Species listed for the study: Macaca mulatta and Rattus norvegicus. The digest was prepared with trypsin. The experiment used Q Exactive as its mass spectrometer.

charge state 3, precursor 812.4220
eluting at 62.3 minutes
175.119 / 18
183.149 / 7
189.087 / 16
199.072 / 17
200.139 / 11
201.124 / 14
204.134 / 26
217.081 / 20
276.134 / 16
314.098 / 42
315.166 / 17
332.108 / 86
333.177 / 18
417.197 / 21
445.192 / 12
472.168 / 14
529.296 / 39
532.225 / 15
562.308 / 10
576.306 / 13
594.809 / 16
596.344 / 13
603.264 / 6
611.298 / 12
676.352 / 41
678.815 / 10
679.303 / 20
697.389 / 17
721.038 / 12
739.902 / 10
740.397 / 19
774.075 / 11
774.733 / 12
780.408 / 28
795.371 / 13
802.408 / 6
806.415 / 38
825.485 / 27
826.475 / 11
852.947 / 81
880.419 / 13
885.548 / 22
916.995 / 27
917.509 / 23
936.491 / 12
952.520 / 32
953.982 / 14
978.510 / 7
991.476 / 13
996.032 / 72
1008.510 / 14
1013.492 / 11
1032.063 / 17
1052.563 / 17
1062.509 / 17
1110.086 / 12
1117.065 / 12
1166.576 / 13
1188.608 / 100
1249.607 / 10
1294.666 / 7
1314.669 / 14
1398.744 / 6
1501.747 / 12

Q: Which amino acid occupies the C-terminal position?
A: Lysine [K].

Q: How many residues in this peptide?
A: Number of residues: 23.

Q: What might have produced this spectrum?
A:
#1 DTDISAKPEGVREPDKPAPVEGK | 0.99

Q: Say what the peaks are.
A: 332.11: b3 | 852.95: y16++ | 996.03: y19++ | 314.10: b3-H2O | 529.30: y5 | 806.42: parent-H2O+++ | 952.52: y18++ | 917.00: y17++ | 825.49: y8 | 204.13: y2 | 417.20: a4 | 217.08: b2 | 740.40: y21+++ | 333.18: y3 | 315.17: y3-H2O | 199.07: b2-H2O | 697.39: y7 | 1052.56: y20++ | 189.09: a2 | 532.23: b5 | 953.98: b18++ | 201.12: internal-IS | 445.19: b4 | 1110.09: y21++ | 774.08: y22+++ | 200.14: internal-AK | 739.90: y14++ | 603.26: b6